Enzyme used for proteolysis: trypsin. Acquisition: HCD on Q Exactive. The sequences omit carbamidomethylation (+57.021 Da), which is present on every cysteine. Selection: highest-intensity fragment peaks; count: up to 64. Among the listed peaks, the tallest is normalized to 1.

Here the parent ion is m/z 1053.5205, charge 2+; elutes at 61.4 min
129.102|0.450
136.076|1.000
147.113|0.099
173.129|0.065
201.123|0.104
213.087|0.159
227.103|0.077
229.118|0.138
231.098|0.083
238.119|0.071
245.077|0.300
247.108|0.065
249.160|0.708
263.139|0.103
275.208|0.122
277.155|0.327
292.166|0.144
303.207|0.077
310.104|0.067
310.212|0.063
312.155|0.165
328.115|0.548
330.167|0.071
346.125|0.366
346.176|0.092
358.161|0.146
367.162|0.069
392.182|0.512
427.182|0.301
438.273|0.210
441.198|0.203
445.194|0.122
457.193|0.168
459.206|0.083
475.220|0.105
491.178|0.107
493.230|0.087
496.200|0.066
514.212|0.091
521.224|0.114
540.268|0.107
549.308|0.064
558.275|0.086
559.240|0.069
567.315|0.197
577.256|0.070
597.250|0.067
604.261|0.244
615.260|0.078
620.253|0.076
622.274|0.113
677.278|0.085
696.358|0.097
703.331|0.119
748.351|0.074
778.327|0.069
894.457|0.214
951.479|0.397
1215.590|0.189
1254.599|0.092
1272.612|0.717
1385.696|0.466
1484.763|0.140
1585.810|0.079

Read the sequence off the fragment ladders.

The precursor appears at m/z 1053.5205 with charge 2+; its neutral mass is 2105.026 Da.

y fragments, read from the C-terminus, starting with one water and one proton (19.018):
y1 147.113: +128.095 = K
y2 275.208: +128.095 = K
y3 438.273: +163.065 = Y
y4 567.315: +129.042 = E
y5 696.358: +129.043 = E
y7 894.457: +198.099 = a gap, perhaps P + T
y8 951.479: +57.022 = G
y10 1215.590: +264.111 = a gap, perhaps T + Y
y11 1272.612: +57.022 = G
y12 1385.696: +113.084 = L/I
y13 1484.763: +99.067 = V
y14 1585.810: +101.047 = T
Delta (MH+ - last y): 520.22 = unidentified residues

Start at 1.007 (a proton) and follow the b series from the N-terminus:
b2 277.155: +276.148 = a gap, perhaps L/I + Y
b3 392.182: +115.027 = D
b4 521.224: +129.042 = E
b5 622.274: +101.050 = T

Together the steps give [276.148]DETVLG[264.111]G[198.099]EEYKK, with each open stretch written as its mass. L = Leu or Ile.

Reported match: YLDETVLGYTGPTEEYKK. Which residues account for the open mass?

- YL: calculated 276.147, observed 276.148
- YT: calculated 264.111, observed 264.111
- PT: calculated 198.100, observed 198.099
Total: 2105.020 Da calculated, 2105.026 Da from the precursor.

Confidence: firm, 99%
Fragment ions: y(1)-H2O 129.102, imm Y 136.076, y(1) 147.113, internal TV-CO 173.129, internal TV 201.123, internal ET-H2O 213.087, internal LD 229.118, internal ET 231.098, internal DE 245.077, a(2) 249.160, y(2) 275.208, b(2) 277.155, internal YK 292.166, internal ETV-H2O 312.155, internal DET-H2O 328.115, internal ETV 330.167, internal DET 346.125, internal LDE 358.161, b(3) 392.182, y(3) 438.273, internal DETV 445.194, internal PTEE 457.193, internal LDET 459.206, a(4) 493.230, b(4) 521.224, y(4)-H2O 549.308, y(4) 567.315, b(5)-H2O 604.261, internal PTEEY 620.253, b(5) 622.274, y(5) 696.358, b(6)-H2O 703.331, internal PTEEYK 748.351, y(7) 894.457, y(8) 951.479, y(10) 1215.590, y(11)-H2O 1254.599, y(11) 1272.612, y(12) 1385.696, y(13) 1484.763, y(14) 1585.810